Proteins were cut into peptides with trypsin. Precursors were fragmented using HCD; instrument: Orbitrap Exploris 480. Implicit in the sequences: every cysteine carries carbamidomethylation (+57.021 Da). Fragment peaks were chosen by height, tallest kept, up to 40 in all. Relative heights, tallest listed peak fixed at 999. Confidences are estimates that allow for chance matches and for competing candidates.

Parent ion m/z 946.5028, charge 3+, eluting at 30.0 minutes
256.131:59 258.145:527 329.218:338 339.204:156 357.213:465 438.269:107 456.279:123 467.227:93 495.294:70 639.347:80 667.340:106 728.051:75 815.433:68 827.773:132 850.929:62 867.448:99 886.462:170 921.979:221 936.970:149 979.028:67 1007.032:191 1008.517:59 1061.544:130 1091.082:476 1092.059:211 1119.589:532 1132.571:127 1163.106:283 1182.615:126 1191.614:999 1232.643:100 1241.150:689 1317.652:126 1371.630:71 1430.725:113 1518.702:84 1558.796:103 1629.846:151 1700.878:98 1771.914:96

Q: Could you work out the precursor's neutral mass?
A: Neutral mass: 2836.487 Da; formula: (m/z − 1.00728) × 3.

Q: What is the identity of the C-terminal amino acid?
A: Arginine, i.e. R.

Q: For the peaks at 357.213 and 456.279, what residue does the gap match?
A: The gap equals 99.066 and corresponds to valine (V), which has a residue mass of 99.068.

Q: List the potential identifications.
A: TVGVVGSGPAGLAAAAQLNAAGHTVTVYER
Match confidence: 0.99

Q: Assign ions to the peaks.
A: b3 at 258.145 | a4 at 329.218 | b4-H2O at 339.204 | b4 at 357.213 | b5-H2O at 438.269 | b5 at 456.279 | y3 at 467.227 | b6-H2O at 495.294 | b8-H2O at 639.347 | y5 at 667.340 | y15²⁺ at 815.433 | y16²⁺ at 850.929 | y7 at 867.448 | y17²⁺ at 886.462 | y18²⁺ at 921.979 | y20²⁺ at 1007.032 | y9 at 1061.544 | y22²⁺ at 1091.082 | y23²⁺ at 1119.589 | y10 at 1132.571 | y24²⁺ at 1163.106 | y25-H2O²⁺ at 1182.615 | y25²⁺ at 1191.614 | y26-NH3²⁺ at 1232.643 | y26²⁺ at 1241.150 | y12 at 1317.652 | y13 at 1430.725 | y14 at 1558.796 | y15 at 1629.846 | y16 at 1700.878 | y17 at 1771.914

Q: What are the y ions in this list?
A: y3, y5, y7, y9, y10, y12, y13, y14, y15, y16, y17, y18, y20, y22, y23, y24, y25 and y26.